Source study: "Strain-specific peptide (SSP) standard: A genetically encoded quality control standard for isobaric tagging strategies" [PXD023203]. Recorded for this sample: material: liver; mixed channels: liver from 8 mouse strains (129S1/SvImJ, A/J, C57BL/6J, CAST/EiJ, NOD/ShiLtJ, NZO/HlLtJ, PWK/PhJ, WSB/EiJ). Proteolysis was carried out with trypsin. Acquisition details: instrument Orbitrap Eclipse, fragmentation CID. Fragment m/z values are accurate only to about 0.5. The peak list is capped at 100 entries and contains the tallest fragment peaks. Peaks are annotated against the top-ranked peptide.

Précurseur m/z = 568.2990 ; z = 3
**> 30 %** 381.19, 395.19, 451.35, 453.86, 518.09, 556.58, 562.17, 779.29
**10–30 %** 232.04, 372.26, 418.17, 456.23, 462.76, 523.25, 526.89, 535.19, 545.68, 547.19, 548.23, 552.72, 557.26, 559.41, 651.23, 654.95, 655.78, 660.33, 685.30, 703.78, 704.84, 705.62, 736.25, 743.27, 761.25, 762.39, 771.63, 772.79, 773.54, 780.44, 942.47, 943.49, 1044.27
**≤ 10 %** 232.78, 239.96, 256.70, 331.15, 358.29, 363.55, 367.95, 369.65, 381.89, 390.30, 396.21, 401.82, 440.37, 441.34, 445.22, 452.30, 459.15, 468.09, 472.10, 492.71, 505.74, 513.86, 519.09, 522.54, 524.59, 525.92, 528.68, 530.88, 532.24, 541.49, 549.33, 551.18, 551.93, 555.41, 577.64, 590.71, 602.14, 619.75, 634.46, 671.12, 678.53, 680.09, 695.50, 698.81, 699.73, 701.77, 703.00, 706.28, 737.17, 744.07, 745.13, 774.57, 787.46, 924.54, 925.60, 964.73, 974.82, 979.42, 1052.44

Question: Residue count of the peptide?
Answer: It has 11 residues.

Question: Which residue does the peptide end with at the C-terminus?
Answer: Arginine, written R.

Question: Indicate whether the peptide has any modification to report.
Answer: Yes, it bears a TMTpro tag on the N-terminus.

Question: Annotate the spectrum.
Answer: 232.04 -> y2 +GR, 395.19 -> y3 +Y, 523.25 -> y4 +Q, 651.23 -> y5 +Q, 779.29 -> y6 +Q, 942.47 -> y7 +Y, 532.24 -> b2 +[TMTpro]-IN, 660.33 -> b3 +Q, 924.54 -> b5 +TY, 462.76 -> b5++, 526.89 -> b6++ +Q, 590.71 -> b7++ +Q, 654.95 -> b8++ +Q, 453.86 -> b5-H2O++, 518.09 -> b6-H2O++, 381.19 -> b4++ or y6-H2O++, 390.30 -> a1 or y6++, 562.17 -> precursor-H2O+++, 396.21 -> y3 isotope, 780.44 -> y6 isotope, 943.49 -> y7 isotope

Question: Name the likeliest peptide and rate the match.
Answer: [TMTpro]-INQTYQQQYGR - very high, 99%

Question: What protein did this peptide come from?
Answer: Annexin A4 (Anxa4, P97429), residues 124 to 134.

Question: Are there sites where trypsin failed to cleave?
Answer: Missed sites: 0.

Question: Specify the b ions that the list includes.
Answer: b2, b3, b5, b6, b7 and b8.